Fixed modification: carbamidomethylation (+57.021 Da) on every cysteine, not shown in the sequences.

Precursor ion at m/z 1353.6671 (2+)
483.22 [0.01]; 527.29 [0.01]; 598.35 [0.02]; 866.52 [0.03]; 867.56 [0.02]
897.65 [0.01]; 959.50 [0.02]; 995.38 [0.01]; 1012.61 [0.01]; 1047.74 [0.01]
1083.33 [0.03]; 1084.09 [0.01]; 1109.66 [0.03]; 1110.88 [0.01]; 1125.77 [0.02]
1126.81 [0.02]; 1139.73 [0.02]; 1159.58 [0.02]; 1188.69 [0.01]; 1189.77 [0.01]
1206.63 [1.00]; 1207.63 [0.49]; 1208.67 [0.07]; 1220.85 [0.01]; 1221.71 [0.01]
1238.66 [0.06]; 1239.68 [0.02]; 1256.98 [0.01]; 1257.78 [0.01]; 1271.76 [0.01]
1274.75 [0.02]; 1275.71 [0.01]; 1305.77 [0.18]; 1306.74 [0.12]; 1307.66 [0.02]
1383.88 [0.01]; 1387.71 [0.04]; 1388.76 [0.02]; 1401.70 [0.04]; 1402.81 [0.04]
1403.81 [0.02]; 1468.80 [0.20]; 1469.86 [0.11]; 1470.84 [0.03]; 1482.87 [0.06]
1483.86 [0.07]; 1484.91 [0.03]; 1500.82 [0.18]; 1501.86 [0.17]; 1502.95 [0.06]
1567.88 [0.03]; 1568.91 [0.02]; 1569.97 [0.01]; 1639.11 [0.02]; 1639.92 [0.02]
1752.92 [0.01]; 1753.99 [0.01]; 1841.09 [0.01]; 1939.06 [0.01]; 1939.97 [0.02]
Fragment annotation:
y8 866.52
y10 1109.66
y11 1206.63
y12 1305.77
y13 1468.80
y14 1567.88
y20 2+ 1083.33
y21 2+ 1126.81
b11 1139.73
b12 1238.66
b13 1401.70
b14 1500.82
b14-H2O 1482.87
b14-NH3 1483.86
y8 isotope 867.56
y11 isotope 1207.63
b12 isotope 1239.68
y12 isotope 1306.74
b13 isotope 1402.81
y13 isotope 1469.86
b14-NH3 isotope 1484.91
b14 isotope 1501.86
y14 isotope 1568.91
Sequences that fit:
1) IIDLSPEGENAVYVPGWNYGTAGQR [0.90]
Mods: none
Molecular formula: C121H180N32O39
Calculated monoisotopic mass: 2705.3085 Da
From protein: 46 kDa surface antigen (p46, P0C0J7)
Species: Mesomycoplasma hyopneumoniae
Neutral mass: 2705.320 Da
Stretches of unproven order: I1-L4, P6-A11, G16-W17, N18-R25

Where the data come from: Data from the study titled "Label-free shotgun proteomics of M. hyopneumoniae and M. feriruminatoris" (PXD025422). Species in the dataset: Mesomycoplasma hyopneumoniae 232 and Mycoplasma feriruminatoris. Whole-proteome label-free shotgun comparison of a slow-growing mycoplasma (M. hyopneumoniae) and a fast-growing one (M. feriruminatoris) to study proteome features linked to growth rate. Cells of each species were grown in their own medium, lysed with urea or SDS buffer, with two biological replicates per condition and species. Recorded for this sample: strain: 232; material: cells; medium: Hayflick medium without glucose with 0.5% sodium pyruvate; time: 48 h growth. Enzyme used for proteolysis: trypsin. Acquisition details: instrument LTQ Orbitrap Velos, fragmentation CID. Fragment masses are of low resolution, good to about 0.5 m/z.